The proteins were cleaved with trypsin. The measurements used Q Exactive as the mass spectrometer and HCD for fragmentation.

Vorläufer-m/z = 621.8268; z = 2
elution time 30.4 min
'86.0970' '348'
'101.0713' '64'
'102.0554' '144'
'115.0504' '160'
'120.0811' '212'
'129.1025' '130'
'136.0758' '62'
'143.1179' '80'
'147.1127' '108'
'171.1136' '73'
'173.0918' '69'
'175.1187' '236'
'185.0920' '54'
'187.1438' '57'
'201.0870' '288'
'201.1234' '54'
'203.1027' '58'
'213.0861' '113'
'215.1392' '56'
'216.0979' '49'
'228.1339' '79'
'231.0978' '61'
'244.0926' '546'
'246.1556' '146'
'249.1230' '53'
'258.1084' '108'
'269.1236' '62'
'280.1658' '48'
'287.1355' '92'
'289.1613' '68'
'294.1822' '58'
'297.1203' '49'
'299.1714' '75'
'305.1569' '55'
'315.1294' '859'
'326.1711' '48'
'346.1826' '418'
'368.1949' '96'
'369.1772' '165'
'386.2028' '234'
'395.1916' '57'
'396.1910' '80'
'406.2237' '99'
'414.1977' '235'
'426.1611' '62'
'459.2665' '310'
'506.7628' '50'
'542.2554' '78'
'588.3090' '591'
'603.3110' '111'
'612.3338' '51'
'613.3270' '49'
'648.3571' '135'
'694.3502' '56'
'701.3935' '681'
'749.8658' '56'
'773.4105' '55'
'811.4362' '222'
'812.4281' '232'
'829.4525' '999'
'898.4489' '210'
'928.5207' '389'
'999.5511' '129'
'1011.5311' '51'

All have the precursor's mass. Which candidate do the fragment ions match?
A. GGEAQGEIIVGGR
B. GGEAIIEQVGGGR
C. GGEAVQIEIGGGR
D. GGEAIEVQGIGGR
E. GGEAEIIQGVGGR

C fits best. Matches among the b and y ions: 7 for A, 8 for B, 14 for C, 8 for D and 7 for E.

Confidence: confident, 99%
Peak annotations: 829.45 -> y8, 315.13 -> b4, 701.39 -> y7, 588.31 -> y6, 244.09 -> b3, 346.18 -> y4, 928.52 -> y9, 86.10 -> imm(L/I), 459.27 -> y5, 201.09 -> int EA, 175.12 -> y1, 414.20 -> b5, 386.20 -> a5, 812.43 -> y8-NH3, 811.44 -> y8-H2O, 115.05 -> b2, 102.06 -> imm(E), 999.55 -> y10, 258.11 -> int GEA, 406.22 -> y8-H2O++, 287.14 -> a4, 396.19 -> b5-H2O, 143.12 -> int AV-CO, 228.13 -> int VQ, 542.26 -> b6, 299.17 -> int AVQ, 171.11 -> int AV, 173.09 -> int EA-CO, 289.16 -> y3, 101.07 -> imm(Q), 216.10 -> a3, 297.12 -> b4-H2O